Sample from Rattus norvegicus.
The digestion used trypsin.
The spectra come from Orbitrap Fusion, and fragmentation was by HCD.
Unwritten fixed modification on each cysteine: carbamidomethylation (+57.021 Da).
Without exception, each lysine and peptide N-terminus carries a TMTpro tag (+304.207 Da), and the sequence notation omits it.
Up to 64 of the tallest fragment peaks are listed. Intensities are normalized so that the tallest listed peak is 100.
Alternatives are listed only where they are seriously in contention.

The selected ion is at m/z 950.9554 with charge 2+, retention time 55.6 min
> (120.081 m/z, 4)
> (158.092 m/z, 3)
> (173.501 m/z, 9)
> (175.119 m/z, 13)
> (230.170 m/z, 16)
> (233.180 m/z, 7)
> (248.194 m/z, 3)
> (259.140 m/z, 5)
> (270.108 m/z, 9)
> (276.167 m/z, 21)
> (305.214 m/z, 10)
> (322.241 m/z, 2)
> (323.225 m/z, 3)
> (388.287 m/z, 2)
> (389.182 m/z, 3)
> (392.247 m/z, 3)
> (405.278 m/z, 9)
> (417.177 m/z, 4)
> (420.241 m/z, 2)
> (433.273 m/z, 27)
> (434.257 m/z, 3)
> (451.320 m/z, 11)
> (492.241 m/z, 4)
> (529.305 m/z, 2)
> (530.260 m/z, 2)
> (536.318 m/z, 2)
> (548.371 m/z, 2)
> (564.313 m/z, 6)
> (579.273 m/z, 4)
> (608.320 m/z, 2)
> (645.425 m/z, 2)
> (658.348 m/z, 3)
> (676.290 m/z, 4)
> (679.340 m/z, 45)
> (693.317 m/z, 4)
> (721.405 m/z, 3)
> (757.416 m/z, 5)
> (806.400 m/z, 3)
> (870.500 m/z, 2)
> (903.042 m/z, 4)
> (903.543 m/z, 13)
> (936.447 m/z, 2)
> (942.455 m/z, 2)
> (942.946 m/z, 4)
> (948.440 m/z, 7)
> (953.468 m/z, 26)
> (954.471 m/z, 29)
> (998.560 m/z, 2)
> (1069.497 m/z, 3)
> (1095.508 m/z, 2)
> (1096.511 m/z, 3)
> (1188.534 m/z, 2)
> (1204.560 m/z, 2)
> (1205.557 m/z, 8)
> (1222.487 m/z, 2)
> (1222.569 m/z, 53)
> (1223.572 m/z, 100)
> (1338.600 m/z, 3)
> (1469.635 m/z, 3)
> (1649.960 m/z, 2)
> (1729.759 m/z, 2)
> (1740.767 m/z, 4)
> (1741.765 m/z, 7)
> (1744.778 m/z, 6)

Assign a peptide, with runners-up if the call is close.
QMDPGDFINSSETR (99%)

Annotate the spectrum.
y(1): 175.119
y(2): 276.167
y(4): 492.241
y(5): 579.273
y(6): 693.317
y(7): 806.400
y(8): 953.468
y(11): 1222.569
b(1): 433.273
b(2): 564.313
b(3): 679.340
b(6): 948.440
b(7): 1095.508
y(1)-NH3: 158.092
y(2)-NH3: 259.140
y(6)-NH3: 676.290
y(8)-NH3: 936.447
y(11)-H2O: 1204.560
a(1): 405.278
a(2): 536.318
internal DPG: 270.108
internal PGDF: 417.177
internal PGDFI: 530.260
Imm-F: 120.081
cleaved tag: 305.214
y(8) 13C: 954.471
b(7) 13C: 1096.511

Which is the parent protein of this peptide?
CLIP-associating protein 2 (Clasp2, Q99JD4), residues 798 to 811.

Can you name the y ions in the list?
y1, y2, y4, y5, y6, y7, y8 and y11.

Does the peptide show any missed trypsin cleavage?
No missed cleavages.